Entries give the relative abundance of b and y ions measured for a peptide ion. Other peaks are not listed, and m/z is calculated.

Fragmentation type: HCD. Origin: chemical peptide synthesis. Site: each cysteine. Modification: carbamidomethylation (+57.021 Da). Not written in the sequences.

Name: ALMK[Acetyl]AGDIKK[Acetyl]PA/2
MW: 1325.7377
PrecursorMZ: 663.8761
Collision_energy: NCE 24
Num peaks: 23
185.128 110 b(2)
187.108 999 y(2)
316.169 60 b(3)
357.213 170 y(3)
485.308 160 y(4)
486.274 230 b(4)
506.295 190 y(9)++
557.312 240 b(5)
570.826 210 b(10)++
571.816 490 y(10)++
598.392 90 y(5)
614.333 40 b(6)
619.352 50 b(11)++
628.358 40 y(11)++
713.419 50 y(6)
729.360 80 b(7)
770.441 400 y(7)
841.478 430 y(8)
842.444 180 b(8)
970.539 60 b(9)
1011.583 160 y(9)
1140.645 889 b(10)
1142.624 70 y(10)

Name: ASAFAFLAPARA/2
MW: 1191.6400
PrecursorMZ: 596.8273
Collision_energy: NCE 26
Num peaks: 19
159.076 30 b(2)
230.114 90 b(3)
246.156 10 y(2)
373.221 20 y(7)++
377.182 180 b(4)
414.246 599 y(4)
448.219 170 b(5)
482.274 20 y(9)++
485.283 789 y(5)
561.309 40 y(11)++
595.287 110 b(6)
598.367 719 y(6)
708.372 70 b(7)
745.436 999 y(7)
779.409 30 b(8)
816.473 709 y(8)
963.541 200 y(9)
1034.578 60 y(10)
1121.610 10 y(11)

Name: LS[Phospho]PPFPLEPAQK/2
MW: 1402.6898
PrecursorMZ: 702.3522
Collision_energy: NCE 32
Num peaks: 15
147.113 200 y(1)
275.171 70 y(2)
281.090 30 b(2)
346.208 40 y(3)
391.724 60 y(7)++
443.261 529 y(4)
465.258 50 y(8)++
513.785 70 y(9)++
562.311 789 y(10)++
572.304 70 y(5)
685.388 30 y(6)
782.441 799 y(7)
929.509 200 y(8)
1026.562 999 y(9)
1123.615 40 y(10)

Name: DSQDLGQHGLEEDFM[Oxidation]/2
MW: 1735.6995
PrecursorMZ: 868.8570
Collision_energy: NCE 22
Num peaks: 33
166.053 999 y(1)
203.066 20 b(2)
313.122 819 y(2)
331.125 60 b(3)
428.149 400 y(3)
446.152 310 b(4)
557.191 240 y(4)
559.236 190 b(5)
590.765 30 b(11)++
616.257 40 b(6)
646.285 20 y(11)++
655.286 30 b(12)++
686.234 150 y(5)
703.798 80 y(12)++
712.800 320 b(13)++
744.316 30 b(7)
767.828 140 y(13)++
786.334 250 b(14)++
799.318 10 y(6)
811.344 40 y(14)++
856.339 40 y(7)
881.375 80 b(8)
938.396 40 b(9)
993.398 70 y(8)
1051.480 300 b(10)
1121.457 30 y(9)
1178.478 360 y(10)
1180.523 340 b(11)
1291.562 100 y(11)
1309.566 330 b(12)
1406.589 120 y(12)
1424.592 360 b(13)
1571.661 320 b(14)

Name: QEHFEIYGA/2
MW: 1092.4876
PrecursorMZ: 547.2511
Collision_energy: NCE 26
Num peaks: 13
147.076 749 y(2)
310.140 320 y(3)
336.143 50 b(5)++
392.685 60 b(6)++
395.167 70 b(3)
423.224 20 y(4)
474.217 20 b(7)++
502.727 40 b(8)++
542.236 70 b(4)
671.278 410 b(5)
784.362 999 b(6)
947.426 430 b(7)
1004.447 90 b(8)

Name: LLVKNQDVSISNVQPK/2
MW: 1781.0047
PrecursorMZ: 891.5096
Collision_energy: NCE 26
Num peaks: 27
227.175 428 b(2)
244.166 999 y(2)
326.244 285 b(3)
372.224 214 y(3)
454.339 71 b(4)
471.293 71 y(4)
568.382 214 b(5)
585.336 71 y(5)
672.367 357 y(6)
696.440 143 b(6)
705.901 71 b(13)++
728.891 856 y(13)++
769.930 71 b(14)++
778.426 714 y(14)++
785.452 143 y(7)
811.467 285 b(7)
834.968 143 y(15)++
872.484 571 y(8)
910.536 285 b(8)
971.552 428 y(9)
1086.579 357 y(10)
1110.652 143 b(10)
1214.638 285 y(11)
1328.680 571 y(12)
1410.795 71 b(13)
1456.775 71 y(13)
1538.854 214 b(14)